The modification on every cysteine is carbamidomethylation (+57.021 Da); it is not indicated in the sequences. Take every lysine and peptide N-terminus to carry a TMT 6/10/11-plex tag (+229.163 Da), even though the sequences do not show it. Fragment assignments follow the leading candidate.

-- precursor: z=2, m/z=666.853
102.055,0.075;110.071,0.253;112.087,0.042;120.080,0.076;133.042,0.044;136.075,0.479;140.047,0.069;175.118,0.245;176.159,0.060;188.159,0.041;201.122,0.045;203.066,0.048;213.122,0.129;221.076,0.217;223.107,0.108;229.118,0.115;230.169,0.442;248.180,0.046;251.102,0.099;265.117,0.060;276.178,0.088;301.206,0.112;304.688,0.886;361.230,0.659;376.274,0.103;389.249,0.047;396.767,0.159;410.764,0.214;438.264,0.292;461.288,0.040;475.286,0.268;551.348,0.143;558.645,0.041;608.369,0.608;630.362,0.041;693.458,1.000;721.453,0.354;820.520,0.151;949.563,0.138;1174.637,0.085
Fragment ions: 221.076 [y2] | 301.206 [b1] | 438.264 [b2] | 551.348 [b3] | 608.369 [b4] | 721.453 [b5] | 361.230 [b5²⁺] | 820.520 [b6] | 410.764 [b6²⁺] | 949.563 [b7] | 475.286 [b7²⁺] | 203.066 [y2-H2O] | 693.458 [a5] | 201.122 [int. VE-CO] | 223.107 [int. YS-CO] | 229.118 [int. VE] | 251.102 [int. YS] | 102.055 [imm E] | 110.071 [imm H] | 136.075 [imm Y] | 230.169 [intact tag]
Peptide call: AHLGIVEYSD - very strong
Molecular formula: C57[13C]4H94N13[15N]O19
Share of listed intensity explained: 72%
Organism: Nematostella vectensis
Specificity: one end was not made by the enzyme

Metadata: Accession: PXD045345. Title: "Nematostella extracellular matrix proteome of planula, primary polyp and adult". The sample was sourced from Nematostella vectensis. The sample: material: decellularized mesoglea (extracellular matrix). The sample was digested using trypsin. Data acquired on Q Exactive.